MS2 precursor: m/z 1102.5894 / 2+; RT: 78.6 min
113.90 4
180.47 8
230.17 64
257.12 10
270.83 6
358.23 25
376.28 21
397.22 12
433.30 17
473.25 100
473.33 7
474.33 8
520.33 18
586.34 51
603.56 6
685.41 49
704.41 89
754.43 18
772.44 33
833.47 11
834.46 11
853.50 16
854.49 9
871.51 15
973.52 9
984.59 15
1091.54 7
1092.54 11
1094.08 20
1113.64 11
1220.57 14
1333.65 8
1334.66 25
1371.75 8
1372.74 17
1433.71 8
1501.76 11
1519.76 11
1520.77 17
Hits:
1. (+229.16)-QDIVSVLEEEEPSSGK(+229.16), probability 99%
Modified residues: a TMT 6/10/11-plex tag on the N-terminus and a TMT 6/10/11-plex tag on K16
Chemical formula: C89[13C]8H160N20[15N]2O35
Share of listed intensity explained: 81%
Bond coverage: 13 of 15
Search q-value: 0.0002
Source protein: Zinc finger protein 37 (Zfp37, P17141)
Location: 49-64
Species: Mus musculus
Neutral mass: 2203.164 Da
Stretches of unproven order: P12-S13
Ion assignments: b2 at 473.25 | y5 at 704.41 | whole tag at 230.17 | b3 at 586.34 | b4 at 685.41 | b5 at 772.44 | b1 at 358.23 | y1 at 376.28 | p-NH3++ at 1094.08 | y3 at 520.33 | b5-H2O at 754.43 | y2 at 433.30 | y12 M+1 at 1520.77 | b6-H2O at 853.50 | b7 at 984.59 | b6 at 871.51 | y9 at 1220.57 | y12-H2O at 1501.76 | b8 at 1113.64 | y12 at 1519.76 | y6 at 833.47 | b6-NH3 at 854.49 | y10 at 1333.65 | y8 at 1091.54

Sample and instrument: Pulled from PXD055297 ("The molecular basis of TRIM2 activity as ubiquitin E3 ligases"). Species in the dataset: Homo sapiens and Mus musculus. Protein cleavage by trypsin. Fragment ions were generated by HCD.